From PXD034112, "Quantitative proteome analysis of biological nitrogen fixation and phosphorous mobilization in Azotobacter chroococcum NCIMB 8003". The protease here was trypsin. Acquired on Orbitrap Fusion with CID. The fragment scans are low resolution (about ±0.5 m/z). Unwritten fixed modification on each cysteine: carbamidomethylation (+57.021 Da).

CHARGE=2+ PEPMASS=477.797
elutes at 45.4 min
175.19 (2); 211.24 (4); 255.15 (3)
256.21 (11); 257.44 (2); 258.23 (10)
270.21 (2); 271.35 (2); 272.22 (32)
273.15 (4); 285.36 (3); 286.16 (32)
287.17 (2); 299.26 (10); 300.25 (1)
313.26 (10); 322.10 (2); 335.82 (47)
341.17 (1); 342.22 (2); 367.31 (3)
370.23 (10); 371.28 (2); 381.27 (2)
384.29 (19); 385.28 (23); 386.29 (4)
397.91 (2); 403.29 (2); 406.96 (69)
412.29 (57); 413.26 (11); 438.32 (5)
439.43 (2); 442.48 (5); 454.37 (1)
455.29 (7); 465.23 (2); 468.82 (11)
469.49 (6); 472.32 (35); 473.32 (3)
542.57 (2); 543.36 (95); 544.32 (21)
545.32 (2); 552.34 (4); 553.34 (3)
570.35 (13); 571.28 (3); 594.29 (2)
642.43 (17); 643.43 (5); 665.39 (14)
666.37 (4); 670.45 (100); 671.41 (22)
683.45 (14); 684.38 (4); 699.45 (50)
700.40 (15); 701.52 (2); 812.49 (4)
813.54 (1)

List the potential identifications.
AAIGVASLPR (confidence 99%)

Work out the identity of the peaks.
175.19 = y1, 255.15 = y2-NH3, 256.21 = b3, 272.22 = y2, 313.26 = b4, 367.31 = y3-H2O, 384.29 = a5, 385.28 = y3, 386.29 = y3 iso1, 406.96 = y8^2+, 412.29 = b5, 413.26 = b5 iso1, 442.48 = y9^2+, 468.82 = precursor-H2O^2+, 472.32 = y4, 473.32 = y4 iso1, 543.36 = y5, 544.32 = y5 iso1, 552.34 = b7-H2O, 570.35 = b7, 571.28 = b7 iso1, 642.43 = y6, 643.43 = y6 iso1, 665.39 = b8-H2O, 666.37 = b8-H2O iso1, 683.45 = b8, 684.38 = b8 iso1, 699.45 = y7, 700.40 = y7 iso1, 812.49 = y8, 813.54 = y8 iso1

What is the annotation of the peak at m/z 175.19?
m/z: 175.19 | Ion: y1 | Description: the last residue (R), charge 1+

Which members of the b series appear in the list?
b3, b4, b5, b7 and b8.

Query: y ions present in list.
y1, y2, y3, y4, y5, y6, y7, y8 and y9.

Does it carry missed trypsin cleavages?
Missed cleavages: none.